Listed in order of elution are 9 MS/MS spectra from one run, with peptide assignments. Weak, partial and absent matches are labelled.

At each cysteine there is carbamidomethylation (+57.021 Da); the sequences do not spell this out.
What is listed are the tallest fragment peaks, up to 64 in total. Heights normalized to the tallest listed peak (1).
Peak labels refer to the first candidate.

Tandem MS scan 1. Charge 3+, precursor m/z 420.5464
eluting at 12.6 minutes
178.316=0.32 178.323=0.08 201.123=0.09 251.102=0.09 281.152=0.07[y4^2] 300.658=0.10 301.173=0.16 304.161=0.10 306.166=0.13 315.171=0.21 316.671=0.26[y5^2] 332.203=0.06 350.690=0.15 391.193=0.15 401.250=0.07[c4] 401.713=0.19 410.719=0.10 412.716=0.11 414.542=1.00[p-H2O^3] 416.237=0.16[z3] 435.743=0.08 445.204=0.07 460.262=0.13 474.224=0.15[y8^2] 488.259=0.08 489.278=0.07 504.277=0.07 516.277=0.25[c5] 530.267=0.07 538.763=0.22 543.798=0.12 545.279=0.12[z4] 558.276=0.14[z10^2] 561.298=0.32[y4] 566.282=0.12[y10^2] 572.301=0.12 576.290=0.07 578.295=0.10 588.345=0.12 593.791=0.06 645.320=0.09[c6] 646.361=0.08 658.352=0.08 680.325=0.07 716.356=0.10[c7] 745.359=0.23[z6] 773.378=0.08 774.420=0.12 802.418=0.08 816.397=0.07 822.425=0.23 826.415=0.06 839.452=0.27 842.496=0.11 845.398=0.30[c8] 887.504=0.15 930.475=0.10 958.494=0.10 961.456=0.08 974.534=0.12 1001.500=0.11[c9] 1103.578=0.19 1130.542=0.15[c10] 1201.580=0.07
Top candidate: QAIADEAEREK - 99%
Elemental formula: C51H86N16O21 | Calculated monoisotopic mass: 1258.6153 Da | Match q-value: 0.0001 | Precursor neutral mass: 1258.617 Da

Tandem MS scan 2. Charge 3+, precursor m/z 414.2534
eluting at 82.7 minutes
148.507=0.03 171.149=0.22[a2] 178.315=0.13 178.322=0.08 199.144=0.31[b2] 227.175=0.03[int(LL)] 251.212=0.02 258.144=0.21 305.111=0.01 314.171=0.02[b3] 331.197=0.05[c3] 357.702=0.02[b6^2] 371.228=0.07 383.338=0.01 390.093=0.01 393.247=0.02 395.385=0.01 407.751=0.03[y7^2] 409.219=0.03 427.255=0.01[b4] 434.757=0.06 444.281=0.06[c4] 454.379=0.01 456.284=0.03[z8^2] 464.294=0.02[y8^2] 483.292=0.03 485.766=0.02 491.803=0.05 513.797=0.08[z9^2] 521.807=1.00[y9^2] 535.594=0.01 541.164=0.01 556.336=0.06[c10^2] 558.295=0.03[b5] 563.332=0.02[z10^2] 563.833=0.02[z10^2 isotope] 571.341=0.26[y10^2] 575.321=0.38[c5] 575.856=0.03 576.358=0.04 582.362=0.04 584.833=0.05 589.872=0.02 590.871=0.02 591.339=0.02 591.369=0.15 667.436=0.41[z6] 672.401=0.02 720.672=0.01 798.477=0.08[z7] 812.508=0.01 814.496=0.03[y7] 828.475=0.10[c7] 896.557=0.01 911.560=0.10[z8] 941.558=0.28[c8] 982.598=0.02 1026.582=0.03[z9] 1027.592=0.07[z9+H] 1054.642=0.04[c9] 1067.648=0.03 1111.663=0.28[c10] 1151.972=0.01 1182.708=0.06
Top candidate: VVDLMRPLLGK - 99%
Elemental formula: C56H101N15O14S | Calculated monoisotopic mass: 1239.7373 Da | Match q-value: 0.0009 | Precursor neutral mass: 1239.738 Da

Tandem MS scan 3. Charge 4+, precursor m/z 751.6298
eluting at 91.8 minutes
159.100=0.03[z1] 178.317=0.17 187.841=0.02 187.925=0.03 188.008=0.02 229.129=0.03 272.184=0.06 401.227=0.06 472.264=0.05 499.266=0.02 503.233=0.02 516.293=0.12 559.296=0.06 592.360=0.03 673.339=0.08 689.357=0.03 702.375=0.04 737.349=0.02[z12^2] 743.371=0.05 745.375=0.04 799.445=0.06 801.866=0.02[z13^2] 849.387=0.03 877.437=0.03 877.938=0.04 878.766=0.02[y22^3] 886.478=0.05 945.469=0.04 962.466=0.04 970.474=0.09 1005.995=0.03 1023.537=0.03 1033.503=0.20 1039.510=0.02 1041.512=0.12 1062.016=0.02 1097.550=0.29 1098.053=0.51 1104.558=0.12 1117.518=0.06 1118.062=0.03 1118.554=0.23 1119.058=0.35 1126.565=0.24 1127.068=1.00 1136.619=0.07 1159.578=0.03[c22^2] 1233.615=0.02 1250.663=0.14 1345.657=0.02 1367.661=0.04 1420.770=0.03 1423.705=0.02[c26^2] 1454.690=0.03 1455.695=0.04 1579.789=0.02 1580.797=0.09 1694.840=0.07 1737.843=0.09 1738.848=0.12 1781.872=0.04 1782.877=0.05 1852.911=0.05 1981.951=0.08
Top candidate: VAAGAPILAQQHVEESCNINPTFFHPR - 60%
Precursor neutral mass: 3002.490 Da

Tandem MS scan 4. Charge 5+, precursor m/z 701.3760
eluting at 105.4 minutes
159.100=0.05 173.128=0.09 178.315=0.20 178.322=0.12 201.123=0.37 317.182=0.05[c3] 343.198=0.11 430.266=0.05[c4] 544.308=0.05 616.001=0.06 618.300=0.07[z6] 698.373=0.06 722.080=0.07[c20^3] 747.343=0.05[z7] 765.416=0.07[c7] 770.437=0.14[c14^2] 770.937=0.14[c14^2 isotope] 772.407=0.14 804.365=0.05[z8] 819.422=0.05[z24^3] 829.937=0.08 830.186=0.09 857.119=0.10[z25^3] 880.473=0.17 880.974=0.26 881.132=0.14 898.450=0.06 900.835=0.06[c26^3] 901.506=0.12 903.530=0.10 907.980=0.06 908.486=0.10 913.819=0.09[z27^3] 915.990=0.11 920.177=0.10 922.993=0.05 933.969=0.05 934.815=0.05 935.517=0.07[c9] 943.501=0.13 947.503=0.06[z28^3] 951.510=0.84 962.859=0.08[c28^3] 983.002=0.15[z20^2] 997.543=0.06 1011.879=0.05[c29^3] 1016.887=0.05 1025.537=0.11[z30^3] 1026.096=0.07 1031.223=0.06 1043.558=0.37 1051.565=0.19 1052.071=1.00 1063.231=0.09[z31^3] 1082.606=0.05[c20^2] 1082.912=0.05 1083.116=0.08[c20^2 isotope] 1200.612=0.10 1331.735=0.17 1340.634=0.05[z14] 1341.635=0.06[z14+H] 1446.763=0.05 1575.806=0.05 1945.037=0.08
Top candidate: IGEIAYTVALTRPHVAIINNAGTAHVGEFGGPEK - 90%
Elemental formula: C157H248N44O47 | Calculated monoisotopic mass: 3501.8369 Da | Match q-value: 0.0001 | Precursor neutral mass: 3501.844 Da

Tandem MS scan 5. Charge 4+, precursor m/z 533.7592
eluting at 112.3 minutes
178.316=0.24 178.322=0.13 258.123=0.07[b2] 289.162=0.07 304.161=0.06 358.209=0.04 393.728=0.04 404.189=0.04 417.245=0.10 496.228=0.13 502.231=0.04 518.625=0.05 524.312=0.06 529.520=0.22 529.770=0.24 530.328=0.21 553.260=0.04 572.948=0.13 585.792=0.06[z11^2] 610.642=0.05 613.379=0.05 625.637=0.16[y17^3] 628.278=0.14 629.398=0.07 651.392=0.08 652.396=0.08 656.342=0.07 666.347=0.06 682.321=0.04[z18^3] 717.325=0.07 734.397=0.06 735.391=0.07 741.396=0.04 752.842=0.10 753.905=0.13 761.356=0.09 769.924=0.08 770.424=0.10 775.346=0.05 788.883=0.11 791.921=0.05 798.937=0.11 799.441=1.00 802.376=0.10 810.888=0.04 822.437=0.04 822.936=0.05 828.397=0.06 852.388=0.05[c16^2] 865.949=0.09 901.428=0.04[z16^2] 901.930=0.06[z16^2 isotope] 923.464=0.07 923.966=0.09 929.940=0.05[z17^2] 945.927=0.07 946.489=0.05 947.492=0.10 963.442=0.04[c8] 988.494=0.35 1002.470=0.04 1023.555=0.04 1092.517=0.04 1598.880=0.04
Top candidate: AWGFFHAESGAHPFSGWLK - 90%
Elemental formula: C104H134N26O24 | Calculated monoisotopic mass: 2131.0064 Da | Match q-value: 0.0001 | Precursor neutral mass: 2131.008 Da

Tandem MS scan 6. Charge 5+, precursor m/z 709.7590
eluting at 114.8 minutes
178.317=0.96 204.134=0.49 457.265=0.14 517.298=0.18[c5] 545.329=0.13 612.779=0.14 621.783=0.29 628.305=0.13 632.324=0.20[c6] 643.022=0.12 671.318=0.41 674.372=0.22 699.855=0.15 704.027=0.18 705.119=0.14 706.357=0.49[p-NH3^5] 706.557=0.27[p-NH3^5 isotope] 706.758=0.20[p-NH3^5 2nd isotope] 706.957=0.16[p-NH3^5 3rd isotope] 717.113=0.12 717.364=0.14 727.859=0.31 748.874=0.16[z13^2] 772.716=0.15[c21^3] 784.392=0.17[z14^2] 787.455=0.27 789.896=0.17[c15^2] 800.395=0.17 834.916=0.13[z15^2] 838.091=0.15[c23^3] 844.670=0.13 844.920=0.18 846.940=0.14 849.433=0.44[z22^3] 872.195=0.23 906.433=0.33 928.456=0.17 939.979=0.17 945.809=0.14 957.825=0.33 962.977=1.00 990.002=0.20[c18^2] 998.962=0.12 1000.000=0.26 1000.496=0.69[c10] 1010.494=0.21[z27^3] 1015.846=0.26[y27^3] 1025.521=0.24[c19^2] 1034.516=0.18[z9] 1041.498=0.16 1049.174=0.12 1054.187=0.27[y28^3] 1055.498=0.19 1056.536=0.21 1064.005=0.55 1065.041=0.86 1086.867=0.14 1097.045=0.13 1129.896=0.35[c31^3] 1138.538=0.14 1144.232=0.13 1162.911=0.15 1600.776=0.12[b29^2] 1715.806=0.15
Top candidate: VATLDDDPGVRPTSHIWTAHEVPWLAYDGVAR - 90%
Elemental formula: C160H238N44O48 | Calculated monoisotopic mass: 3543.7535 Da | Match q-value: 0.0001 | Precursor neutral mass: 3543.759 Da

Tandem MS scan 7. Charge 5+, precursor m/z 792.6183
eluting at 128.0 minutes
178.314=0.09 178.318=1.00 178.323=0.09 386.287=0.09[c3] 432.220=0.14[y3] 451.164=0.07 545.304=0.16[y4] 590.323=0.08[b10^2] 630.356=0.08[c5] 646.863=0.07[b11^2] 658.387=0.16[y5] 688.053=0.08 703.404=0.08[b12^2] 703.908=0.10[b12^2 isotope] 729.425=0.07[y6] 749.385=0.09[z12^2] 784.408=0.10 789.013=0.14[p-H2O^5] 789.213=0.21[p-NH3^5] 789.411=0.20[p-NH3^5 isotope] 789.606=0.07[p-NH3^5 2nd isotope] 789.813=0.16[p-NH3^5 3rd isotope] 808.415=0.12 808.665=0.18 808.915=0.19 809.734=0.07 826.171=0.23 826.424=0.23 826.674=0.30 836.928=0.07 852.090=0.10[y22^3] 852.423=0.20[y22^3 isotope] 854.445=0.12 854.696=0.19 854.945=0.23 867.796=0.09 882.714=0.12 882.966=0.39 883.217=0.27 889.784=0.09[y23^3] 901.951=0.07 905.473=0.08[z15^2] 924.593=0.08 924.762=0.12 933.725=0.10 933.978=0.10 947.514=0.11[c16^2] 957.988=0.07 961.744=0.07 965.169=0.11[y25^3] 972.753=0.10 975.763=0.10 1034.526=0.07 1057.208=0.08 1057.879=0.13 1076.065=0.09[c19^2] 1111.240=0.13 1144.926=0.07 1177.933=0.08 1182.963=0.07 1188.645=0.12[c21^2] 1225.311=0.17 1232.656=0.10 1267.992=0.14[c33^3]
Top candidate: VIRDEQPDILLLQEVDEGAKPSHYQDQLALLQER - 90%
Elemental formula: C173H280N48O58 | Calculated monoisotopic mass: 3958.0436 Da | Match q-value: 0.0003 | Precursor neutral mass: 3958.055 Da

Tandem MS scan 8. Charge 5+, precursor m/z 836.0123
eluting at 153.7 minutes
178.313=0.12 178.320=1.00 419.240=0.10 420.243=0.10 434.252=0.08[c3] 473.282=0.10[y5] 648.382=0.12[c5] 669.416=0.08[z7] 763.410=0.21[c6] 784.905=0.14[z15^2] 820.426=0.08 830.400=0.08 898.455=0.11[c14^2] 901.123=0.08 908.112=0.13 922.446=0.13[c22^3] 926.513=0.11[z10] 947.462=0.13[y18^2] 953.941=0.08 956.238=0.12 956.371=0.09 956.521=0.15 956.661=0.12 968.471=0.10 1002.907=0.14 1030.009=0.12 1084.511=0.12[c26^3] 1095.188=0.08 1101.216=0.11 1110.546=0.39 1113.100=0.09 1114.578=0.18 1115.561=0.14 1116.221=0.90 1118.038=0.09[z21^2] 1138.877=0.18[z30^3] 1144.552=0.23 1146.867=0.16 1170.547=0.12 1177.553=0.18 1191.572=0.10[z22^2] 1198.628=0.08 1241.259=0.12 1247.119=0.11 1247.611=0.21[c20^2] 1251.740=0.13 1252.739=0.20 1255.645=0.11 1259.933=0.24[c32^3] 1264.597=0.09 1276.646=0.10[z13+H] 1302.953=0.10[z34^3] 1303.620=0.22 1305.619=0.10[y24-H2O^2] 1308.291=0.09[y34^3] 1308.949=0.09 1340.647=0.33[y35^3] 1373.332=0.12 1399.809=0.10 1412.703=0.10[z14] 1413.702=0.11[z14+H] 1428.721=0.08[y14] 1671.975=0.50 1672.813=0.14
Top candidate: RPYTLDYIEHIFTEFDELHGDRHFSDDAAIVGGIAR - 90%
Elemental formula: C188H275N51O58 | Calculated monoisotopic mass: 4175.0137 Da | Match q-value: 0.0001 | Precursor neutral mass: 4175.025 Da

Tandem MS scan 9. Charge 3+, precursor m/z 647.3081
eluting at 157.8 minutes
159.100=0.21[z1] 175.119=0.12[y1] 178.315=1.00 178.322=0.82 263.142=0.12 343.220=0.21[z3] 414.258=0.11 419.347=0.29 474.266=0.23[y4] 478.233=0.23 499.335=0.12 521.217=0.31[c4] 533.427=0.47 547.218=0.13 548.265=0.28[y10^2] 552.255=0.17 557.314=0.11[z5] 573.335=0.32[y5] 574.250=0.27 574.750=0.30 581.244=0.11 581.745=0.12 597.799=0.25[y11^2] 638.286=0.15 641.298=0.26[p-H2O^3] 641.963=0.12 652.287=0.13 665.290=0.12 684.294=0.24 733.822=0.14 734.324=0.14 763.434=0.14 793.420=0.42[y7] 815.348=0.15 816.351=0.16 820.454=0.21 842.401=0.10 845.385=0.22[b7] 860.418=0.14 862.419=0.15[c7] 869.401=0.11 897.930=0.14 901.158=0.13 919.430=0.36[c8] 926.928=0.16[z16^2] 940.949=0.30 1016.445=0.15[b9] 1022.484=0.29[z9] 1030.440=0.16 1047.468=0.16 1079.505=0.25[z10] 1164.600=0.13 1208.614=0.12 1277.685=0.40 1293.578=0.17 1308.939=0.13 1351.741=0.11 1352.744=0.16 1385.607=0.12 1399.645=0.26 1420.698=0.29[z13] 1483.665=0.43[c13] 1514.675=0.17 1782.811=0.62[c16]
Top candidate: AWMDEIVGNMGYVDALR - 99%
Elemental formula: C85H130N22O26S2 | Calculated monoisotopic mass: 1938.8968 Da | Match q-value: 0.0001 | Precursor neutral mass: 1938.902 Da

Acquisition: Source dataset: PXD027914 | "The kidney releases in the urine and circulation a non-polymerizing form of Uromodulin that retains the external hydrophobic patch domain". Cleavage enzyme: trypsin. How were the ions fragmented? By EThcD.